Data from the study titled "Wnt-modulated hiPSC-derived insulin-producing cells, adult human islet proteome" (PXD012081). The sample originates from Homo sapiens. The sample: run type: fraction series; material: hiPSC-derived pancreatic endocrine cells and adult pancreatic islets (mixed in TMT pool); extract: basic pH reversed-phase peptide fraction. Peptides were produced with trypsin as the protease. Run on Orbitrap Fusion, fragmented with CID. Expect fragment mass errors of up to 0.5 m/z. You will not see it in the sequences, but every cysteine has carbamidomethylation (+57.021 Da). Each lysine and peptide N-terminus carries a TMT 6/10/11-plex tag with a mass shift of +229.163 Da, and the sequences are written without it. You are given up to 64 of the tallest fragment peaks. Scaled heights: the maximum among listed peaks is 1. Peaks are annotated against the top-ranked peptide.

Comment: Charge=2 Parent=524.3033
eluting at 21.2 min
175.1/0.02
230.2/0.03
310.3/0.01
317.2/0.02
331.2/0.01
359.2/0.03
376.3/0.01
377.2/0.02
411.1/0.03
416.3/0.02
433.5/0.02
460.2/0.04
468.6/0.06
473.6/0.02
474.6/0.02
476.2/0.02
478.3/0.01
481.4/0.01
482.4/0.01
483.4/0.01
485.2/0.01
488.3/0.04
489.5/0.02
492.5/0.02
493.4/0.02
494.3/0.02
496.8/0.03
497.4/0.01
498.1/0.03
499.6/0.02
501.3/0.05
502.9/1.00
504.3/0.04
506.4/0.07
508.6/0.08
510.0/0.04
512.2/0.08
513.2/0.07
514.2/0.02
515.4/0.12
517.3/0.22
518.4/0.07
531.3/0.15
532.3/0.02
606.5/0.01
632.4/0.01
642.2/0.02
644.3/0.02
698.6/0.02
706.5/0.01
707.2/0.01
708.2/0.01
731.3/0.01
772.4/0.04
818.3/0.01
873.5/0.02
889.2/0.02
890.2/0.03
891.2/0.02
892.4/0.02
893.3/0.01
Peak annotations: 517.3 y4, 531.3 b3 +SVD, 644.3 b4 +L, 772.4 b5 +Q, 873.5 b6 +T, 502.9 a3, 515.4 parent-H2O(2+), 518.4 y4 13C, 532.3 b3 13C
ID: SVDLQTR
Reliability: 0.95
PTMs: only the fixed ones | Formula: C41[13C]4H79N12[15N]O15 | Calculated mass: 1046.5923 Da | Error: -0.3 ppm | Intensity explained: 56% | Bond coverage: 4 of 6 | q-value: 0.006 | Protein match: Golgi membrane protein 1 (GOLM1, Q8NBJ4) | Neutral mass: 1046.592 Da | Order taken from the database: S1-D3